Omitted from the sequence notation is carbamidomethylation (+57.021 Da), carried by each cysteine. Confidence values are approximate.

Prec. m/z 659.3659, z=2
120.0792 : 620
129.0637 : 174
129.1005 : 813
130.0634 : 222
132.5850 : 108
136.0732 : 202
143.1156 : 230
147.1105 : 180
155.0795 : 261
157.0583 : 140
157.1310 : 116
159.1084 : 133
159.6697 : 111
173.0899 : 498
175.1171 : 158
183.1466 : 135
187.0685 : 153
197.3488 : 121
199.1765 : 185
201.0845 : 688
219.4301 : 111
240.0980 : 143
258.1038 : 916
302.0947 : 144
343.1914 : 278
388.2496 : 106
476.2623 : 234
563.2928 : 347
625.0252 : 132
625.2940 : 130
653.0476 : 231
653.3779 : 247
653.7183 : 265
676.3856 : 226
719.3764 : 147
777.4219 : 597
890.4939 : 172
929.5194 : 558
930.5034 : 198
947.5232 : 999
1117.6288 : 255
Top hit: AEGLGLTLSSLEK
Probability correct: 99%
Calculated mass: 1316.7187 Da
Error: -1.1 ppm
Intensity explained: 55%
Cleavages seen: 7 of 12
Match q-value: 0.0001
Species: Arabidopsis thaliana
Annotated peaks:
120.0792 : 620 = ?
129.0637 : 174 = ?
129.1005 : 813 = y1-H2O
130.0634 : 222 = ?
132.5850 : 108 = ?
136.0732 : 202 = ?
143.1156 : 230 = ?
147.1105 : 180 = y1
155.0795 : 261 = ?
157.0583 : 140 = ?
157.1310 : 116 = ?
159.1084 : 133 = ?
159.6697 : 111 = ?
173.0899 : 498 = a2
175.1171 : 158 = ?
183.1466 : 135 = ?
187.0685 : 153 = int(EG)
197.3488 : 121 = ?
199.1765 : 185 = ?
201.0845 : 688 = b2
219.4301 : 111 = ?
240.0980 : 143 = ?
258.1038 : 916 = b3
302.0947 : 144 = ?
343.1914 : 278 = ?
388.2496 : 106 = ?
476.2623 : 234 = y4
563.2928 : 347 = y5
625.0252 : 132 = ?
625.2940 : 130 = ?
653.0476 : 231 = ?
653.3779 : 247 = ?
653.7183 : 265 = ?
676.3856 : 226 = ?
719.3764 : 147 = ?
777.4219 : 597 = y7
890.4939 : 172 = ?
929.5194 : 558 = y9-H2O
930.5034 : 198 = y9-NH3
947.5232 : 999 = y9
1117.6288 : 255 = y11

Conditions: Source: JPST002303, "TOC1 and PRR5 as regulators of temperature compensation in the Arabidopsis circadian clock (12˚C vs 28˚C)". The sample comes from Arabidopsis thaliana. Enzyme: trypsin. Note that the data were acquired on Orbitrap Exploris 480 with HCD fragmentation.